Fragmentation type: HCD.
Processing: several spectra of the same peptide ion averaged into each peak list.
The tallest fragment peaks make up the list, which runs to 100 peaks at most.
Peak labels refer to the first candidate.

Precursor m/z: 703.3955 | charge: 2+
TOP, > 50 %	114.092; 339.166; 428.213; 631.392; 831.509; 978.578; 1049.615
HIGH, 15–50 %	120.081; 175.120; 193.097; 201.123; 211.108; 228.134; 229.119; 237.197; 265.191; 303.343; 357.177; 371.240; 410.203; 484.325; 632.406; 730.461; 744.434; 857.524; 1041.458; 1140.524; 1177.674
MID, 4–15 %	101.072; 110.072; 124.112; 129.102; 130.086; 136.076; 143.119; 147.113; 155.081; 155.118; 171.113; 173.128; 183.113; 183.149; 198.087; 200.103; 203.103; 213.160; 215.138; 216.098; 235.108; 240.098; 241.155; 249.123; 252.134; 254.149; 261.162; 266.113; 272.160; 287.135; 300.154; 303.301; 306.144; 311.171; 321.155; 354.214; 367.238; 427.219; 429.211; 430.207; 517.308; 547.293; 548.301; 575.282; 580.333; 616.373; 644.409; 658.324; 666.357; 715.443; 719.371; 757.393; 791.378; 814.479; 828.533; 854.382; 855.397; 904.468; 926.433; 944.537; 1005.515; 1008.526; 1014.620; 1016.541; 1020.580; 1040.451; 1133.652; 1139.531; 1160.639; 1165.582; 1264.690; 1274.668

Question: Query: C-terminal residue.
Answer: Arginine, symbol R.

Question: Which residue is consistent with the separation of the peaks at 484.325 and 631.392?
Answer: Subtraction gives 147.067, which matches the residue mass of phenylalanine (F) (147.068).

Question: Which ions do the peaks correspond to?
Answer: {"y1 +R": 175.120, "y3 +PV": 371.240, "y4 +L": 484.325, "y5 +F": 631.392, "y6 +V": 730.461, "y7 +T": 831.509, "y8 +F": 978.578, "y9 +A": 1049.615, "y10 +Q": 1177.674, "b2 +[Acetyl]-VS": 229.119, "b3 +Q": 357.177, "b4 +A": 428.213, "b5 +F": 575.282, "y3-NH3": 354.214, "y7-NH3": 814.479, "y10-NH3": 1160.639, "y10-H2O^2": 580.333, "b2-H2O": 211.108, "b3-H2O": 339.166, "b4-H2O": 410.203, "b6-H2O": 658.324, "b7-H2O": 757.393, "a1": 114.092, "a2": 201.123, "a5": 547.293, "internal SQ-H2O": 198.087, "internal QA": 200.103, "internal SQ": 216.098, "internal FT": 249.123, "internal FL": 261.162, "internal SQA": 287.135, "immonium Q": 101.072, "immonium F": 120.081, "b4 isotope": 429.211, "y5 isotope": 632.406}

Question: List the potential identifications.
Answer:
* [Acetyl]-VSQAFTVFLPVR (almost certain)

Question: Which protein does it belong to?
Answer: GMP synthase [glutamine-hydrolyzing] (guaA, P04079), residues 444 to 455.

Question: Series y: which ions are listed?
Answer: y1, y3, y4, y5, y6, y7, y8, y9 and y10.

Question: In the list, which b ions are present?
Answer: b2, b3, b4 and b5.

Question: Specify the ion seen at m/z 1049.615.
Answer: That peak, m/z 1049.615, is y9: the last 9 residues (AFTVFLPVR), charge 1+.